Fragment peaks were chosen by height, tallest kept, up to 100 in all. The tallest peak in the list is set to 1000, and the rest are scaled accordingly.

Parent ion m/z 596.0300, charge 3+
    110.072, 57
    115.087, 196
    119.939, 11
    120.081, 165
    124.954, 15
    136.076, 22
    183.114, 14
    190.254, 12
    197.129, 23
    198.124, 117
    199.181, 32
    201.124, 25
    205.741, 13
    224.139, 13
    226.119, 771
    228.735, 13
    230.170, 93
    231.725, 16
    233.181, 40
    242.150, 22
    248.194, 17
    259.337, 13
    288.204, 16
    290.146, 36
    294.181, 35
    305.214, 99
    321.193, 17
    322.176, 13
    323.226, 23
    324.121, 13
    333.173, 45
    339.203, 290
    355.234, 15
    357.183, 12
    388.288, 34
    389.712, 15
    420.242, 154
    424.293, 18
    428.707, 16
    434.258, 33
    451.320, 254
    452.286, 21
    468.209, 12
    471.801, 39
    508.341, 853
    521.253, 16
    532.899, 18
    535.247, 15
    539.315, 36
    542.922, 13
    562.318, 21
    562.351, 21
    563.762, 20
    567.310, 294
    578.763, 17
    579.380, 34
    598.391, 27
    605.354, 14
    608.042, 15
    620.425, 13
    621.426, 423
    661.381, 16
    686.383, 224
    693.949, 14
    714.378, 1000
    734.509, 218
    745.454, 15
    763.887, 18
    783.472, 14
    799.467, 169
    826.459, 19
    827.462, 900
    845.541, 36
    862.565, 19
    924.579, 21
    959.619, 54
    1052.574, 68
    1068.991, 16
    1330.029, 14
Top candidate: (tmtpro)-DFFIPQLIGK(tmtpro) [99%]
Modified residues: a TMTpro tag on the N-terminus and a TMTpro tag on K10
Formula: C74[13C]14H138N14[15N]4O20
Calculated monoisotopic mass: 1785.0686 Da
Error: -0.2 ppm
Matched intensity: 82%
From protein: Large ribosomal subunit protein mL44 (MRPL44, A0A9F2N925)
Species: Python bivittatus
Peak labels:
immonium F: 120.081
int(PQ-CO): 198.124
int(PQ): 226.119
int(QL): 242.150
cleaved tag: 305.214
int(IPQ): 339.203
int(QLI): 355.234
b1: 420.242
y1: 451.320
int(IPQL): 452.286
y6-NH3^2: 471.801
y2: 508.341
a2: 539.315
b2: 567.310
y3: 621.426
a3: 686.383
b3: 714.378
y4: 734.509
a4: 799.467
b4: 827.462
y5-NH3: 845.541
y5: 862.565
y6: 959.619
b6: 1052.574

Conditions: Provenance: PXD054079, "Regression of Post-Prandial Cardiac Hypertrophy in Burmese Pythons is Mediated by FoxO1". The sample material stems from Python bivittatus. Experimental condition: material: heart ventricle tissue; mixed: pooled feeding timepoints (TMT multiplex). Protease for the digest: trypsin. Tandem mass spectra were obtained on Q Exactive HF-X. Fragment m/z values are singly charged equivalents where a charge could be assigned, and as recorded otherwise.